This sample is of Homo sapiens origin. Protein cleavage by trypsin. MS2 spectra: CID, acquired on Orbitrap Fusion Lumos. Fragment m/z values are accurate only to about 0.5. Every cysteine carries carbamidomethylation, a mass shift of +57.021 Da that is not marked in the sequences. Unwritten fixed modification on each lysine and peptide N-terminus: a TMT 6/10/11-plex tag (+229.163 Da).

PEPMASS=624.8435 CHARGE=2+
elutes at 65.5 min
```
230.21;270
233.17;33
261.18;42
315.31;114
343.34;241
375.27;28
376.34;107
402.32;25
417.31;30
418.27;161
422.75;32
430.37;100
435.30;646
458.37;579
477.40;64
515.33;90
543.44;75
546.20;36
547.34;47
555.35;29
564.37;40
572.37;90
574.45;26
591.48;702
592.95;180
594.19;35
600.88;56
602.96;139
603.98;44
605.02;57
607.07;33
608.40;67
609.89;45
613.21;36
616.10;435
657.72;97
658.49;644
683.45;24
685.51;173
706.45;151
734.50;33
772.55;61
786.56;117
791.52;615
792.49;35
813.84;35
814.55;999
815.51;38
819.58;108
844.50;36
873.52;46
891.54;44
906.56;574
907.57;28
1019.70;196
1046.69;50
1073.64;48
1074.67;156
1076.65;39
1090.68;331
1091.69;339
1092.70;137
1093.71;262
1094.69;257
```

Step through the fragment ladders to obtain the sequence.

Since the precursor at m/z 624.8435 has charge 2+, its neutral mass is 1247.672 Da.

For the y series, read from the C-terminus and start from water plus a proton (19.018):
y ion 435.30: +416.28 = a gap of unknown composition
y ion 564.37: +129.07 = E
y ion 734.50: +170.13 = a gap that may be A + V, or G + L/I (this step gives no order)
y ion 791.52: +57.02 = G
y ion 906.56: +115.04 = D
Difference between MH+ and the last y ion: 342.12 = L/I with the terminal +229.16

b series | from N-terminus | start H+ (1.007):
b1 343.34: +342.33 = L/I with the terminal +229.16
b2 458.37: +115.03 = D
b3 515.33: +56.96 = G
b4 572.37: +57.04 = G
b5 685.51: +113.14 = L/I
b6 814.55: +129.04 = E
b8 1074.67: +260.12 = a gap that may be E + M, or F + L/I, or L/I + M(+15.99), or P + Y (this step gives no order)
How far from the last b ion to MH+ minus water? 156.00 = R

So far the sequence reads LDGGLE<260.12>R, with masses in place of the unread parts. Each L may be isoleucine.

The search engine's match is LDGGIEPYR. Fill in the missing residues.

- PY: calculated 260.116, observed 260.12
Whole peptide: calculated 1247.671 Da, measured 1247.672.

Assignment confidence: very high, 99%
Peak labels: {"b6": 814.55, "y3": 435.30, "y7": 791.52, "b2": 458.37, "y8": 906.56, "precursor-H2O++": 616.10, "b1": 343.34, "b5": 685.51, "y3-NH3": 418.27, "b8": 1074.67, "a6": 786.56, "a1": 315.31, "a2": 430.37, "b4": 572.37, "b3": 515.33, "a8": 1046.69, "y4-NH3": 547.34, "y4": 564.37, "b6 isotope": 815.51, "y7 isotope": 792.49, "y6": 734.50, "y3-H2O": 417.31, "y8 isotope": 907.57}